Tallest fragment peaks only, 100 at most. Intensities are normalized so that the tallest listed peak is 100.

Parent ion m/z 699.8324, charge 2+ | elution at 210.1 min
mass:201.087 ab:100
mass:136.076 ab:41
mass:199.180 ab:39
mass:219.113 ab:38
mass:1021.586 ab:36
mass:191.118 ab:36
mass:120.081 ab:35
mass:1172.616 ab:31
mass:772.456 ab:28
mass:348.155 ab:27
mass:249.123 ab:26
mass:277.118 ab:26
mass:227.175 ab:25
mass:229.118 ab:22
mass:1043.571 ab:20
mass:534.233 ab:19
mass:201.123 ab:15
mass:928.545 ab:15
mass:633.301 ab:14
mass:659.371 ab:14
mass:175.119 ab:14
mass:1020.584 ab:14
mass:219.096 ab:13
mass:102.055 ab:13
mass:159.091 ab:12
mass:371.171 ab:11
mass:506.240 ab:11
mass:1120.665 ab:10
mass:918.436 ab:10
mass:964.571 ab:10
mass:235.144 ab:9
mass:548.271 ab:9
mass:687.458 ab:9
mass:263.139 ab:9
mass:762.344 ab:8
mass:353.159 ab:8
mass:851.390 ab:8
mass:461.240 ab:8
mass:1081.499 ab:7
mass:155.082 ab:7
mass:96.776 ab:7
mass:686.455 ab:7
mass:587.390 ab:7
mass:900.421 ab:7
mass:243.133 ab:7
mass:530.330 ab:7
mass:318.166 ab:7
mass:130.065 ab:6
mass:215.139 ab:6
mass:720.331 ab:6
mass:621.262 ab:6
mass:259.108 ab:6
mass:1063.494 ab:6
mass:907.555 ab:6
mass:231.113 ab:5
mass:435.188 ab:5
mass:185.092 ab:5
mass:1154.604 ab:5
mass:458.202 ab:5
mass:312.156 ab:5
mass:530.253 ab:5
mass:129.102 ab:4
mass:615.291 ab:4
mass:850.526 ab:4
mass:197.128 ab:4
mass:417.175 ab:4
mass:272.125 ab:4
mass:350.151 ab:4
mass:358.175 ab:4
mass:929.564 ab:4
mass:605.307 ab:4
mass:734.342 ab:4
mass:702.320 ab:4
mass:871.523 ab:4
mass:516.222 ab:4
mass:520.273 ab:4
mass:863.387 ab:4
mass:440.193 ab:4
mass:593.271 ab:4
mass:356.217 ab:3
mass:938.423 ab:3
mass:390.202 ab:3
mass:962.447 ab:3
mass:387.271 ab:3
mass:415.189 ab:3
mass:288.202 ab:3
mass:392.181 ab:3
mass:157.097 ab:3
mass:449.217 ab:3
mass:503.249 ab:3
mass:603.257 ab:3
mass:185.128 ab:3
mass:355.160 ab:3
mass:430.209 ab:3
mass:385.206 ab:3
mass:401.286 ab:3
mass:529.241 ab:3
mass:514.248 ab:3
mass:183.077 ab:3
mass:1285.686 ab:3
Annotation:
102.06 → imm. E
120.08 → imm. F
136.08 → imm. Y
159.09 → imm. W
191.12 → a2
201.09 → y2-H2O
219.10 → y2
219.11 → b2
272.13 → int SPS
318.17 → y3
348.16 → b3
353.16 → int PSW-H2O
371.17 → int PSW
385.21 → int LSPS
390.20 → int FEL
392.18 → int YVE
449.22 → int WYV
458.20 → int SPSW
461.24 → b4
520.27 → a5
534.23 → int PSWY
548.27 → b5
633.30 → int PSWYV
762.34 → int PSWYVE
851.39 → y7
900.42 → b8-H2O
918.44 → b8
938.42 → y8
1063.49 → b9-H2O
1081.50 → b9
Candidate: AFELSPSWYVEA, 99%
Modifications: none
Calculated mass: 1397.6503 Da
Error: -0.1 ppm
Backbone bonds with an ion: 7 of 11
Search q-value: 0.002
Precursor neutral mass: 1397.650 Da
Cleavage: one end was not made by the enzyme
Residues the ladder does not order: A1-F2, P6-W8, E11-A12

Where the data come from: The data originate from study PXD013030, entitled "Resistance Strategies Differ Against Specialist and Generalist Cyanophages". Experimental condition: organism: Synechococcus; treatment: cyanophage infection. The enzyme used for digestion was trypsin. MS/MS on Q Exactive, fragmentation by HCD.